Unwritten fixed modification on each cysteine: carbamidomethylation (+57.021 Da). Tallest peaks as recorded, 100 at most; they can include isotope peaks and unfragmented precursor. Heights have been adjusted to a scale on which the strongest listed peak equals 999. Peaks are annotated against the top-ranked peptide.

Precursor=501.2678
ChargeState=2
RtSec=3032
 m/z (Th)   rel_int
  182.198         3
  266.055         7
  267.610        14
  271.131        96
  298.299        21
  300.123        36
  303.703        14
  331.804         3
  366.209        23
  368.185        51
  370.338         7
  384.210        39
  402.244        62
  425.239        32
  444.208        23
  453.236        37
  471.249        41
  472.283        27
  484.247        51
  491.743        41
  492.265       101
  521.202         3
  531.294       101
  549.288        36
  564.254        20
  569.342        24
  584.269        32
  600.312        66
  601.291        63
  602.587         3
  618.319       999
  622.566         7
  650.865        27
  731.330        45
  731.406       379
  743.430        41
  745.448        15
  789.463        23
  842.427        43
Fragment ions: nothing assigned
Leading candidate: no reliable match

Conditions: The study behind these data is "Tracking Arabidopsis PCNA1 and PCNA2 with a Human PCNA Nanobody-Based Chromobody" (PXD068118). organism=Arabidopsis thaliana. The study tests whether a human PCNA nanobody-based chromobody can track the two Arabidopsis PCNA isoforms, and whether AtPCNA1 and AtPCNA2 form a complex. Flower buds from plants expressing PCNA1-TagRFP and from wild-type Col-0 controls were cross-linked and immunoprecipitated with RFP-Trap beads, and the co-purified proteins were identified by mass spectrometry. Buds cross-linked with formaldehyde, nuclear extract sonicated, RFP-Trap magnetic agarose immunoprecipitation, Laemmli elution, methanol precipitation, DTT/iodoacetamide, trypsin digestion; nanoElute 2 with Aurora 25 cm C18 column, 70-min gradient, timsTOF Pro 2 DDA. Experimental condition: material: flower buds; treatment: pull-down with RFP-Trap; extract: formaldehyde cross-linked RFP-Trap immunoprecipitate. The digestion used trypsin. What were the spectra measured on? timsTOF Pro 2.